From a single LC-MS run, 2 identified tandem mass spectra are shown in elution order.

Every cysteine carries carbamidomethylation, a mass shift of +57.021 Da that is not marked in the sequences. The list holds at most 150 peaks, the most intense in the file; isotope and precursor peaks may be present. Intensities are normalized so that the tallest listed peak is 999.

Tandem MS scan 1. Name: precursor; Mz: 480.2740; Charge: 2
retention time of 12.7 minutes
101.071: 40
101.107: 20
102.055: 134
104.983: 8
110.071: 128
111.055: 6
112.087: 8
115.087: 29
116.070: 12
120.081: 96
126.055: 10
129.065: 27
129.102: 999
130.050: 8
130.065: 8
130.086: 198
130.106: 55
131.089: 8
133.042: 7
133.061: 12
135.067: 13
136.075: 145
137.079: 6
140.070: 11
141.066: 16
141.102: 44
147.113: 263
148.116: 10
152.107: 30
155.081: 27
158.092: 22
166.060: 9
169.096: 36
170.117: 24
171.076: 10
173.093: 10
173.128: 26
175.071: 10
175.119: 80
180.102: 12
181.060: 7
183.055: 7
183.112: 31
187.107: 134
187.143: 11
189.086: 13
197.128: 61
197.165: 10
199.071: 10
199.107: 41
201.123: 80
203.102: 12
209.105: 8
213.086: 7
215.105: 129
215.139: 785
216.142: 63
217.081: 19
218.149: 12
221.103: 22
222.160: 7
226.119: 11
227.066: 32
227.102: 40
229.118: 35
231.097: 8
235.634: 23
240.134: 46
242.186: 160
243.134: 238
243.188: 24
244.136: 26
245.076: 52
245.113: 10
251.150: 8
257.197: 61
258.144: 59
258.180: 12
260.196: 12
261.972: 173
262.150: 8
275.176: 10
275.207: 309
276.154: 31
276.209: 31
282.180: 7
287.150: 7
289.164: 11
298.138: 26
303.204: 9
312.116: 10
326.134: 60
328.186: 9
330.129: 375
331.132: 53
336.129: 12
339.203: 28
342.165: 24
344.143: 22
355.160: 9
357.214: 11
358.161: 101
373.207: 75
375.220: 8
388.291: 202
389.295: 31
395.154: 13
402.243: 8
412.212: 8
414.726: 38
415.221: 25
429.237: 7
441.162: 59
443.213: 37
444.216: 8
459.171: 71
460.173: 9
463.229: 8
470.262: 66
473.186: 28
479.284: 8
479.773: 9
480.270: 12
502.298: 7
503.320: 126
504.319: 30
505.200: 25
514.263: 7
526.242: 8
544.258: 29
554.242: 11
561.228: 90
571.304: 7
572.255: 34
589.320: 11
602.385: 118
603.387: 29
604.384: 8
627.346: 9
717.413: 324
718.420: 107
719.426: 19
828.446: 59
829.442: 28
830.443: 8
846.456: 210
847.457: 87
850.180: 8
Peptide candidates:
1) LEDVDLKK, 0.99
Error: -0.1 ppm
Intensity explained: 69%
Organism: Mus musculus
Precursor neutral mass: 958.533 Da
Fragment annotation:
129.102 y1-H2O
215.139 a2
330.129 int DVD
717.413 y6
275.207 y2
147.113 y1
243.134 b2
846.456 y7
388.291 y3
130.086 y1-NH3
242.186 int LK
102.055 Imm-E
503.320 y4
602.385 y5
718.420 y6 iso1
358.161 b3
847.457 y7 iso1
201.123 int DL-CO
459.171 int EDVD
216.142 a2 iso1
257.197 y2-H2O
326.134 int EDV-H2O
828.446 y7-H2O
331.132 int DVD iso1
245.076 int ED
414.726 y7-H2O^2
443.213 int DVDL
229.118 int DL
572.255 b5
227.066 int ED-H2O
389.295 y3 iso1
276.209 y2 iso1
504.319 y4 iso1
603.387 y5 iso1
544.258 a5
829.442 y7-H2O iso1
244.136 b2 iso1
415.221 y7-NH3^2
243.188 int LK iso1
344.143 int EDV
101.107 Imm-K
217.081 int ED-CO
719.426 y6 iso2
480.270 parent^2
258.180 y2-NH3
357.214 int DLK
554.242 b5-H2O
148.116 y1 iso1
328.186 int VDL
460.173 int EDVD iso1
131.089 y1-NH3 iso1
444.216 int DVDL iso1
830.443 y7-H2O iso2

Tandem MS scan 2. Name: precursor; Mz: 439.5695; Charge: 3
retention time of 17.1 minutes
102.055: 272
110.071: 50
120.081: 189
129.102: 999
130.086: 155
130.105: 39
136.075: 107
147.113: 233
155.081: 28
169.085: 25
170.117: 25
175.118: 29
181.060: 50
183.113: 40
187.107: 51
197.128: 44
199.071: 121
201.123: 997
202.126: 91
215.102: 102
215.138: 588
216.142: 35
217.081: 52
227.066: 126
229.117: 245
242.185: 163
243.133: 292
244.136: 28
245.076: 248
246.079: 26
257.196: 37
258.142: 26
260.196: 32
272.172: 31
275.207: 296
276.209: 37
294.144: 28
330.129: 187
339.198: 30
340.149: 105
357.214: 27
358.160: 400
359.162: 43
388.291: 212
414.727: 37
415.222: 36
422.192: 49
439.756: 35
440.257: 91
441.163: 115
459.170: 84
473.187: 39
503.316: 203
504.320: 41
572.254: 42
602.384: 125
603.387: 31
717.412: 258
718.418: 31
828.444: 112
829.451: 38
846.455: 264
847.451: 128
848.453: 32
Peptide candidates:
1) LEDLEDVDLKK, 0.99
Error: -0.3 ppm
Intensity explained: 85%
Organism: Mus musculus
Precursor neutral mass: 1315.687 Da
Fragment annotation:
129.102 y1-H2O
201.123 int DL-CO
215.138 a2
358.160 b3
275.207 y2
243.133 b2
102.055 Imm-E
846.455 y7
717.412 y6
245.076 int ED
229.117 int DL
147.113 y1
388.291 y3
503.316 y4
330.129 int DVD
242.185 int LK
130.086 y1-NH3
227.066 int ED-H2O
602.384 y5
828.444 y7-H2O
340.149 b3-H2O
215.102 int DV
202.126 int DL-CO iso1
459.170 int EDVD
217.081 int ED-CO
187.107 int DV-CO
359.162 b3 iso1
504.320 y4 iso1
473.187 int DLED
130.105 y1-H2O iso1
829.451 y7-H2O iso1
276.209 y2 iso1
257.196 y2-H2O
414.727 y7-H2O^2
415.222 y7-NH3^2
216.142 a2 iso1
603.387 y5 iso1
718.418 y6 iso1
244.136 b2 iso1
357.214 int DLK
246.079 int ED iso1

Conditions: Protease: trypsin. Fragmentation by HCD; spectra measured on Q Exactive HF.